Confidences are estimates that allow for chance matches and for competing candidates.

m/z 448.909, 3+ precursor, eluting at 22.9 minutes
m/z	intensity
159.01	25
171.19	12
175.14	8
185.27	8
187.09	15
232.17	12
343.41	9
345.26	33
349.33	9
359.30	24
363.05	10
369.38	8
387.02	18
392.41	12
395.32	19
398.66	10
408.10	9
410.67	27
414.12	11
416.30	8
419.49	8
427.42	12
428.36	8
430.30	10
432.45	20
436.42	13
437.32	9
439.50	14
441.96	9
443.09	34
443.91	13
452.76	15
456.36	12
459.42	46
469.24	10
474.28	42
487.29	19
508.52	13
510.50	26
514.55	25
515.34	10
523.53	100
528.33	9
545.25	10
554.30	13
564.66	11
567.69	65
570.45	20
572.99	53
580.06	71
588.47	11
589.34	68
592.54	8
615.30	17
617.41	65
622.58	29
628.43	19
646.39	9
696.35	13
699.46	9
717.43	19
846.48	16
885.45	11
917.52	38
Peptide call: DALKAEKDEIGR
Assignment confidence: very high, 99%
Other possibilities: none in contention
Elemental formula: C56H97N17O21 | Intensity explained: 44% | Backbone bonds with an ion: 11 of 11 | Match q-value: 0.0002 | Precursor neutral mass: 1343.705 Da | Stretches of unproven order: none
What each peak is:
175.14  y1
187.09  b2
232.17  y2
345.26  y3
359.30  y6²⁺
427.42  b8-H2O²⁺
436.42  b8²⁺
443.09  precursor-H2O³⁺
459.42  y8²⁺
474.28  y4
523.53  y9²⁺
580.06  y10²⁺
589.34  y5
615.30  y11²⁺
628.43  b6
717.43  y6
846.48  y7
917.52  y8

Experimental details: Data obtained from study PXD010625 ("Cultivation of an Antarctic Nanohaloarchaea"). Cleavage enzyme: trypsin. Instrument | Orbitrap Fusion Lumos. MS2 resolution: low (0.5 m/z tolerance).